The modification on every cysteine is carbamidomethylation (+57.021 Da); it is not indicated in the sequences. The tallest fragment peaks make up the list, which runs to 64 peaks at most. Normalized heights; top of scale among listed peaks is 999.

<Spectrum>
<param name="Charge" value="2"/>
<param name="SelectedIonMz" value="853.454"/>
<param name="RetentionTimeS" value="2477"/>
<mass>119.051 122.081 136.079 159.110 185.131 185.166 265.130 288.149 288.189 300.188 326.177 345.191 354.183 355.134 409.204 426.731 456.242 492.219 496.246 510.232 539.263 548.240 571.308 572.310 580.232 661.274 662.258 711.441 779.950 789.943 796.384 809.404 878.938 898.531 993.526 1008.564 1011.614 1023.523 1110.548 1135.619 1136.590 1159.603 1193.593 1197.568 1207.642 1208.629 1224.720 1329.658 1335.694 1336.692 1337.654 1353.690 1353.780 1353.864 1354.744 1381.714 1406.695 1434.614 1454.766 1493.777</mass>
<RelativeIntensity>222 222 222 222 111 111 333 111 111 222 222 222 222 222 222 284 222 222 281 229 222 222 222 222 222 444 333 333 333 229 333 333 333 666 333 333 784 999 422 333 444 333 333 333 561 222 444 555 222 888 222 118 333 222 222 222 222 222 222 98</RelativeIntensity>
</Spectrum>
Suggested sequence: SVLAEAINIEGLSFDK
ID confidence: 90%
Modifications: none | Share of listed intensity explained: 16% | Bond coverage: 5 of 15 | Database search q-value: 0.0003 | Source protein: Eukaryotic translation initiation factor 3 subunit K (CEY00_Acc12920, A0A2R6QUL6) | Species: Actinidia chinensis | Measured neutral mass: 1704.893 Da | Residues whose order the peaks leave open: S1-L3, E5-A6, I7-L12, F14-K16
Matched peaks: 159.110 -> a2, 300.188 -> b3, 409.204 -> y3, 496.246 -> y4, 571.308 -> b6, 1023.523 -> b10-NH3, 1135.619 -> y10, 1335.694 -> y12, 1406.695 -> y13

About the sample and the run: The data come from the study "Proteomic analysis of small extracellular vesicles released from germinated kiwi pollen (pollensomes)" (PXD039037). The sample comes from Actinidia chinensis. Proteins were subjected to digestion with trypsin. Instrument used: TripleTOF 6600.